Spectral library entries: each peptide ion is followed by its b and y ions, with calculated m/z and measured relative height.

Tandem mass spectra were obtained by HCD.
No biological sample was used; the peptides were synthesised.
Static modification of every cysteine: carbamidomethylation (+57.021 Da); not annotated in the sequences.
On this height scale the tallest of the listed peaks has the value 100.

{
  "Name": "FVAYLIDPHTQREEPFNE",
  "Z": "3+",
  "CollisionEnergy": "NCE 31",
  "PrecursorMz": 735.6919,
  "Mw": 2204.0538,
  "data": [[692.318,100,"y(11) 2+"],[247.144,80,"b(2)"],[1383.629,51,"y(11)"],[506.225,35,"y(4)"],[318.181,33,"b(3)"],[979.966,26,"y(16) 2+"],[1149.517,24,"y(9)"],[643.792,17,"y(10) 2+"],[862.916,15,"y(14) 2+"],[262.103,14,"y(2)"],[1498.656,13,"y(12)"],[944.447,10,"y(15) 2+"],[806.374,9,"y(13) 2+"],[1286.576,7,"y(10)"],[1048.469,6,"y(8)"],[481.245,6,"b(4)"],[749.831,6,"y(12) 2+"],[920.411,5,"y(7)"],[850.426,5,"b(14) 2+"],[1611.740,4,"y(13)"],[594.329,3,"b(5)"],[148.060,3,"y(1)"],[409.172,3,"y(3)"],[1029.500,3,"y(17) 2+"],[1029.508,3,"b(17) 2+"],[575.262,1,"y(9) 2+"],[822.440,1,"b(7)"]]
}

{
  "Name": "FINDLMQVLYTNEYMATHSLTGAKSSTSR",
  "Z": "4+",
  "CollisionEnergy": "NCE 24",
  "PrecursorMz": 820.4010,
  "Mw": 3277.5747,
  "data": [[793.416,100,"y(8)"],[892.763,91,"y(24) 3+"],[1006.815,84,"y(27) 3+"],[849.417,81,"y(16) 2+"],[1021.484,72,"y(19) 2+"],[1159.558,64,"y(21) 2+"],[1103.016,64,"y(20) 2+"],[849.083,53,"y(23) 3+"],[773.374,53,"y(21) 3+"],[261.160,51,"b(2)"],[806.397,47,"y(22) 3+"],[490.230,42,"b(4)"],[970.960,39,"y(18) 2+"],[767.886,34,"y(15) 2+"],[735.680,24,"y(20) 3+"],[930.458,21,"y(25) 3+"],[1074.565,19,"b(9)"],[702.365,18,"y(14) 2+"],[175.119,18,"y(1)"],[968.800,17,"y(26) 3+"],[375.203,17,"b(3)"],[913.939,16,"y(17) 2+"],[734.354,15,"b(6)"],[603.314,15,"b(5)"],[1273.121,14,"y(23) 2+"],[1209.092,14,"y(22) 2+"],[504.278,12,"y(10) 2+"],[961.481,12,"b(8)"],[1338.641,9,"y(24) 2+"],[1338.676,9,"b(11)"]]
}

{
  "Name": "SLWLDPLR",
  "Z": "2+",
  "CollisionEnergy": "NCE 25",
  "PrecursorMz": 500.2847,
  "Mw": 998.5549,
  "data": [[799.446,100,"y(6)"],[400.227,90,"y(6) 2+"],[500.283,89,"y(4)"],[500.287,89,"b(4)"],[613.367,80,"y(5)"],[385.256,62,"y(3)"],[201.123,45,"b(2)"],[387.203,37,"b(3)"],[456.769,3,"y(7) 2+"],[175.119,3,"y(1)"],[615.314,2,"b(5)"],[288.203,1,"y(2)"],[912.530,1,"y(7)"],[825.451,1,"b(7)"],[307.187,1,"y(5) 2+"]]
}

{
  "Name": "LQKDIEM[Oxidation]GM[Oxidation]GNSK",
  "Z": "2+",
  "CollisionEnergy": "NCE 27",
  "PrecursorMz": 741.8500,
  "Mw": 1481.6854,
  "data": [[621.279,100,"y(11) 2+"],[242.150,66,"b(2)"],[1113.455,50,"y(10)"],[1241.550,44,"y(11)"],[485.272,26,"b(4)"],[885.344,24,"y(8)"],[998.428,24,"y(9)"],[685.308,22,"y(12) 2+"],[756.302,17,"y(7)"],[598.356,16,"b(5)"],[609.266,15,"y(6)"],[727.398,14,"b(6)"],[370.245,9,"b(3)"],[874.434,8,"b(7)"],[234.145,7,"y(2)"],[348.188,7,"y(3)"],[147.113,6,"y(1)"],[1249.555,6,"b(11)"]]
}

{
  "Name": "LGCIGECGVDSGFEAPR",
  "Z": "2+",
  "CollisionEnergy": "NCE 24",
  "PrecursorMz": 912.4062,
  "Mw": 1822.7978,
  "data": [[1380.585,100,"y(13)"],[331.143,88,"b(3)"],[878.400,58,"y(8)"],[1194.521,57,"y(11)"],[1034.490,48,"y(10)"],[272.172,37,"y(2)"],[827.353,31,"y(15) 2+"],[763.373,31,"y(7)"],[343.209,31,"y(3)"],[1323.563,23,"y(12)"],[630.292,21,"b(6)"],[1493.669,19,"y(14)"],[676.341,17,"y(6)"],[444.228,16,"b(4)"],[946.412,16,"b(9)"],[747.338,16,"y(14) 2+"],[472.251,15,"y(4)"],[977.469,13,"y(9)"],[855.864,12,"y(16) 2+"],[790.322,11,"b(7)"],[1481.604,9,"b(14)"],[1061.439,9,"b(10)"],[1552.641,8,"b(15)"],[501.249,7,"b(5)"],[619.320,7,"y(5)"],[175.119,6,"y(1)"],[847.344,5,"b(8)"],[1352.561,4,"b(13)"],[1205.493,3,"b(12)"],[690.796,3,"y(13) 2+"]]
}

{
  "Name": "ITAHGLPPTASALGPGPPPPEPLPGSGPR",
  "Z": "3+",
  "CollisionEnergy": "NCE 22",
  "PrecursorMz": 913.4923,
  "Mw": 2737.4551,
  "data": [[726.386,100,"y(15) 2+"],[649.349,94,"y(13) 2+"],[754.896,54,"y(16) 2+"],[1287.706,32,"b(14)"],[721.394,22,"b(16) 2+"],[1200.637,20,"y(12)"],[1230.684,20,"b(13)"],[644.356,19,"b(14) 2+"],[593.341,19,"b(6)"],[1441.780,19,"b(16)"],[769.920,17,"b(17) 2+"],[1297.690,15,"y(13)"],[600.822,15,"y(12) 2+"],[570.299,13,"y(6)"],[811.438,13,"y(17) 2+"],[559.304,11,"b(12) 2+"],[615.846,11,"b(13) 2+"],[1103.584,10,"y(11)"],[1073.568,9,"y(23) 2+"],[818.446,8,"b(18) 2+"],[780.436,8,"y(8)"],[552.296,7,"y(11) 2+"],[1451.764,6,"y(15)"],[1117.600,6,"b(12)"],[1508.786,5,"y(16)"],[1006.532,5,"y(10)"],[523.785,5,"b(11) 2+"],[1085.089,5,"b(23) 2+"],[980.020,4,"b(21) 2+"],[890.473,4,"y(19) 2+"],[677.859,4,"y(14) 2+"],[692.883,4,"b(15) 2+"],[959.531,4,"b(10)"],[1354.711,3,"y(14)"],[1046.563,3,"b(11)"],[329.193,3,"y(3)"],[866.973,2,"b(19) 2+"],[480.257,2,"b(5)"],[480.269,2,"b(10) 2+"],[272.172,2,"y(2)"],[690.393,2,"b(7)"],[423.235,2,"b(4)"],[390.722,1,"y(8) 2+"]]
}

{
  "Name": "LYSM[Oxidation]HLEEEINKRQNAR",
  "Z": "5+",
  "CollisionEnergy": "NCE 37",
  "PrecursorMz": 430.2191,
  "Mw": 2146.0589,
  "data": [[750.400,100,"y(12) 2+"],[693.858,92,"y(11) 2+"],[443.752,74,"y(7) 2+"],[500.294,70,"y(8) 2+"],[629.337,60,"y(10) 2+"],[564.815,44,"y(9) 2+"],[546.289,42,"y(13) 3+"],[175.119,36,"y(1)"],[386.730,29,"y(6) 2+"],[488.258,25,"y(4)"],[818.929,22,"y(13) 2+"],[360.199,9,"y(3)"],[246.156,8,"y(2)"],[322.683,7,"y(5) 2+"],[333.865,3,"y(8) 3+"],[624.311,3,"y(15) 3+"],[277.155,2,"b(2)"],[648.281,2,"b(5)"],[381.186,2,"b(6) 2+"],[595.300,2,"y(14) 3+"],[296.170,2,"y(7) 3+"],[886.497,2,"y(7)"],[644.359,1,"y(5)"]]
}

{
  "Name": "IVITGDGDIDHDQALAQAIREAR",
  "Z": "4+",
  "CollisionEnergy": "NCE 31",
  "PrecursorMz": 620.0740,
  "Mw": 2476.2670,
  "data": [[718.017,100,"y(20) 3+"],[684.335,76,"y(19) 3+"],[213.160,56,"b(2)"],[665.328,38,"y(18) 3+"],[626.985,36,"y(17) 3+"],[739.895,33,"y(13) 2+"],[1025.999,31,"y(19) 2+"],[797.408,30,"y(14) 2+"],[1076.522,19,"y(20) 2+"],[755.712,15,"y(21) 3+"],[671.365,14,"y(12) 2+"],[246.156,13,"y(2)"],[613.852,13,"y(11) 2+"],[939.974,13,"y(17) 2+"],[853.950,12,"y(15) 2+"],[997.488,10,"y(18) 2+"],[569.636,7,"y(15) 3+"],[911.464,7,"y(16) 2+"],[607.978,6,"y(16) 3+"],[493.599,6,"y(13) 3+"],[326.244,4,"b(3)"],[175.119,4,"y(1)"],[514.304,2,"y(9) 2+"],[531.941,2,"y(14) 3+"],[549.823,2,"y(10) 2+"],[427.292,1,"b(4)"],[457.762,1,"y(8) 2+"]]
}

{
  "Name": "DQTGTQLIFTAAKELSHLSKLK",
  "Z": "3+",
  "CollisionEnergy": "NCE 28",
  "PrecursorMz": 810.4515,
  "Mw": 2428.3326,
  "data": [[1093.631,100,"y(20) 2+"],[1043.107,83,"y(19) 2+"],[244.093,76,"b(2)"],[964.072,27,"y(17) 2+"],[900.043,24,"y(16) 2+"],[843.501,23,"y(15) 2+"],[786.959,22,"y(14) 2+"],[1014.596,20,"y(18) 2+"],[345.140,19,"b(3)"],[713.425,5,"y(13) 2+"],[147.113,4,"y(1)"],[503.210,3,"b(5)"],[475.324,3,"y(4)"],[1054.625,3,"y(9)"],[627.382,3,"y(11) 2+"],[925.583,3,"y(8)"],[812.499,3,"y(7)"],[260.197,3,"y(2)"],[631.268,2,"b(6)"],[662.901,2,"y(12) 2+"],[1182.720,2,"y(10)"],[725.467,2,"y(6)"],[1253.758,2,"y(11)"],[857.436,1,"b(8)"],[588.408,1,"y(5)"],[388.292,1,"y(3)"],[591.864,1,"y(10) 2+"],[402.162,1,"b(4)"]]
}

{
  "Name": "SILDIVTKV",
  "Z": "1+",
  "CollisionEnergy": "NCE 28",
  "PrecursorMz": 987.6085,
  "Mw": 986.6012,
  "data": [[429.234,100,"b(4)"],[542.318,71,"b(5)"],[446.297,40,"y(4)"],[347.229,33,"y(3)"],[641.387,32,"b(6)"],[742.435,27,"b(7)"],[559.381,21,"y(5)"],[201.123,21,"b(2)"],[246.181,15,"y(2)"],[870.529,11,"b(8)"],[314.207,11,"b(3)"],[674.408,11,"y(6)"],[787.492,11,"y(7)"]]
}

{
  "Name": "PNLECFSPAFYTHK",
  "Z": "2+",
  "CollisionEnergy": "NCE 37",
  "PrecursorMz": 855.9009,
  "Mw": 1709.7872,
  "data": [[212.103,100,"b(2)"],[325.187,31,"b(3)"],[284.172,31,"y(2)"],[863.441,25,"y(7)"],[385.219,20,"y(3)"],[950.473,16,"y(8)"],[548.283,15,"y(4)"],[454.230,14,"b(4)"],[695.351,10,"y(5)"],[1097.542,9,"y(9)"],[1257.572,9,"y(10)"],[147.113,8,"y(1)"],[766.388,3,"y(6)"],[614.260,3,"b(5)"],[1386.615,3,"y(11)"],[549.274,2,"y(9) 2+"]]
}

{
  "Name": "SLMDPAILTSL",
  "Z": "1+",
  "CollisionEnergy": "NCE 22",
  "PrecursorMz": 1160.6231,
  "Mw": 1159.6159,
  "data": [[728.365,100,"b(7)"],[841.449,72,"b(8)"],[942.496,63,"b(9)"],[1029.529,50,"b(10)"],[714.440,40,"y(7)"],[615.281,23,"b(6)"],[829.467,13,"y(8)"]]
}